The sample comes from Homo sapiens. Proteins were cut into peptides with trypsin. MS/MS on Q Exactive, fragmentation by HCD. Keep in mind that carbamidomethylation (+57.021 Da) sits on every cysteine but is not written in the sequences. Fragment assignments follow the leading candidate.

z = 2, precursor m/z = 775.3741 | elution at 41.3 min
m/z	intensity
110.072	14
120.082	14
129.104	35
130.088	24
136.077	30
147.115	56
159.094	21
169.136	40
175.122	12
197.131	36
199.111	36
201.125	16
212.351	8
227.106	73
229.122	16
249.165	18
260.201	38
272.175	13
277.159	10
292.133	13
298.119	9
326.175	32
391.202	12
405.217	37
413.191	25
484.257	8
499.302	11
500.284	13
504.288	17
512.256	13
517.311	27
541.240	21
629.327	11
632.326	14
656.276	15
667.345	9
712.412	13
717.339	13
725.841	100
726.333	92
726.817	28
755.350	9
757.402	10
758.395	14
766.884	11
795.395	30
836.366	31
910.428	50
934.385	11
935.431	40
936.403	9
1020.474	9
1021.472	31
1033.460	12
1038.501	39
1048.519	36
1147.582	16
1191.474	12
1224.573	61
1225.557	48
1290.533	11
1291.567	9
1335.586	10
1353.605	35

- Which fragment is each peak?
  y1 (147.115); y2 (260.201); y4 (517.311); y5 (632.326); y6 (795.395); y7 (910.428); y8 (1038.501); y9 (1224.573); y10 (1353.605); y11++ (725.841); b2 (197.131); b3 (326.175); b4 (512.256); b6 (755.350); b8 (1033.460); b10 (1290.533); y1-H2O (129.104); y1-NH3 (130.088); y4-H2O (499.302); y4-NH3 (500.284); y8-H2O (1020.474); y8-NH3 (1021.472); y10-H2O (1335.586); a2 (169.136); internal PEW (413.191); internal PEWQD (656.276); Y immonium (136.077); W immonium (159.094)

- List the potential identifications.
  VPEWQDYDQEIK
Estimated confidence: firm, 99%
Close rivals: none found

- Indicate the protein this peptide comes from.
  UDP-glucose:glycoprotein glucosyltransferase 1 (UGGT1, Q9NYU2), residues 1510 to 1521.

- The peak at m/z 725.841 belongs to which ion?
  m/z 725.841: y11++, the last 11 residues (PEWQDYDQEIK), charge 2+.

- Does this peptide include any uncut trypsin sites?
  There are none.

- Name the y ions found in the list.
  y1, y2, y4, y5, y6, y7, y8, y9, y10 and y11.